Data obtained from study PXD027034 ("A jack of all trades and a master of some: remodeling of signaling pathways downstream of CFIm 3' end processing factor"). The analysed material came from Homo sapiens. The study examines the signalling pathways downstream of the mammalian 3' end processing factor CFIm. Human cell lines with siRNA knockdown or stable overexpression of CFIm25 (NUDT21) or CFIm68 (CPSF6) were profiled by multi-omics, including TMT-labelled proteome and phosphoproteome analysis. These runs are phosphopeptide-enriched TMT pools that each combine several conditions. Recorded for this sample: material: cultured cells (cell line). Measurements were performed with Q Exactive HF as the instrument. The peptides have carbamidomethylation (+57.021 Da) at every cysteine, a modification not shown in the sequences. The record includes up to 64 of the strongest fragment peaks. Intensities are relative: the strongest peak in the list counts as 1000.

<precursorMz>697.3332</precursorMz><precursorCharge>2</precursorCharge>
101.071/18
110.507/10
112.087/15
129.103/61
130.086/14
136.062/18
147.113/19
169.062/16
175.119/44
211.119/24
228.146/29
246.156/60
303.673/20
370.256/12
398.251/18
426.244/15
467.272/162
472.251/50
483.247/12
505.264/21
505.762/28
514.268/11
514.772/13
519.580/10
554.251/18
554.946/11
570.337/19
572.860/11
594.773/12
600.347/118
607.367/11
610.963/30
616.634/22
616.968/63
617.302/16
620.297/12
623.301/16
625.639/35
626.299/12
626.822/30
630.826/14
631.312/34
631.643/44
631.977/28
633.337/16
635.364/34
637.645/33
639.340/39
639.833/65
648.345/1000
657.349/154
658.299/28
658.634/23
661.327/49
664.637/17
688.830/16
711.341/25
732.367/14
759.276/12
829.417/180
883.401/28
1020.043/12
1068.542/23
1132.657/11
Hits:
1) ARAVS[Phospho]PAPQSSSR - 0.99
Elemental formula: C53H93N20O22P
Error: +0.5 ppm
Matched intensity: 53%
Bonds covered: 6 of 12
Protein match: Ubiquitin carboxyl-terminal hydrolase 36 (USP36, Q9P275)
Protein positions: 738-750
Taxon: Homo sapiens
Measured neutral mass: 1392.652 Da
Residues whose order the peaks leave open: A1-R2, A3-V4, P8-S12
Annotated peaks: {"648.345": "parent-H3PO4^2+", "829.417": "y(8)", "467.272": "b(5)-H3PO4", "661.327": "y(6)", "175.119": "y(1)", "635.364": "b(7)-H3PO4", "228.146": "b(2)", "211.119": "b(2)-NH3", "1068.542": "y(11)-H3PO4", "398.251": "b(4)", "101.071": "immonium Q", "112.087": "immonium R-NH3", "732.367": "y(7)", "370.256": "a(4)"}